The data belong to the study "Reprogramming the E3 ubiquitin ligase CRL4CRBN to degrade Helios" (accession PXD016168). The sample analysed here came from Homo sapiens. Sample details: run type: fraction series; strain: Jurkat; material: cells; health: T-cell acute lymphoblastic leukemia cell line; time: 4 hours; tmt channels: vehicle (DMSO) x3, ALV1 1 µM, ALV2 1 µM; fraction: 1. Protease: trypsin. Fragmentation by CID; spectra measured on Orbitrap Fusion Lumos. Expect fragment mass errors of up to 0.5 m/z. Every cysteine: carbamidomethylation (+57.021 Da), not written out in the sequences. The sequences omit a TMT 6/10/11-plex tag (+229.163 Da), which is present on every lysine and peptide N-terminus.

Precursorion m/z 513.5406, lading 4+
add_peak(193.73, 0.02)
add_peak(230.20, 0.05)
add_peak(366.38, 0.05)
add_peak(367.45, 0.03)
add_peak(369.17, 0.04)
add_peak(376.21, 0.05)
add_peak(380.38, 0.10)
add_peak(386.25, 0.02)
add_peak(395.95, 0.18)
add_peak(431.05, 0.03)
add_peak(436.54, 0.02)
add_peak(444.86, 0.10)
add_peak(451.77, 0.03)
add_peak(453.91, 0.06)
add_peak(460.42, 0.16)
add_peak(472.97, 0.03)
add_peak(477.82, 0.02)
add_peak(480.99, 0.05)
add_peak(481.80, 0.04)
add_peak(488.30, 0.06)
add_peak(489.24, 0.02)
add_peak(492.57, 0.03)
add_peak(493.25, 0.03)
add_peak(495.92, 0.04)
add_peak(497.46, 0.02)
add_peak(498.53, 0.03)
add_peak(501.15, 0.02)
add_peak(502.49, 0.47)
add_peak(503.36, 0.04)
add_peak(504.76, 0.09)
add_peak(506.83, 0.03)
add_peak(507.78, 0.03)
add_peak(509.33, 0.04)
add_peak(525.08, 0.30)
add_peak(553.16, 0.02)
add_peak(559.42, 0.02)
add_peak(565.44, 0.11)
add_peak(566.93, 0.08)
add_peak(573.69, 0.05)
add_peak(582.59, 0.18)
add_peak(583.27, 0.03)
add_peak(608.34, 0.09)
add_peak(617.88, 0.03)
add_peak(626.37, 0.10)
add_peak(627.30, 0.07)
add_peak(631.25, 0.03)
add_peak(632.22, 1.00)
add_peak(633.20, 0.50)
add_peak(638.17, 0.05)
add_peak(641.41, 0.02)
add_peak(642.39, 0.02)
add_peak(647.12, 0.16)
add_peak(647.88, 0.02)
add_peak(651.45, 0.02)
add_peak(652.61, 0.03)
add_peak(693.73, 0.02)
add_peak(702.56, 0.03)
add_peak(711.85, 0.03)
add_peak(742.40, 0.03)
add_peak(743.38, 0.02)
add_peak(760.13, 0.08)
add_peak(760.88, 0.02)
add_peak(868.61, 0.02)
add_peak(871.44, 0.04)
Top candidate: RFPEEDEEGKK
Match probability: 99%
Error: +1.4 ppm; Protein: Sorting nexin-10 (SNX10, Q9Y5X0)
Fragment matches:
376.21 → y1
380.38 → b4^2
386.25 → b1
395.95 → y3^2
444.86 → b5^2
460.42 → y4^2
502.49 → b6^2
525.08 → y5^2
566.93 → b7^2
582.59 → y6^2
631.25 → b8^2
647.12 → y7^2
742.40 → b4-NH3
743.38 → b4-NH3 13C
760.13 → y9^2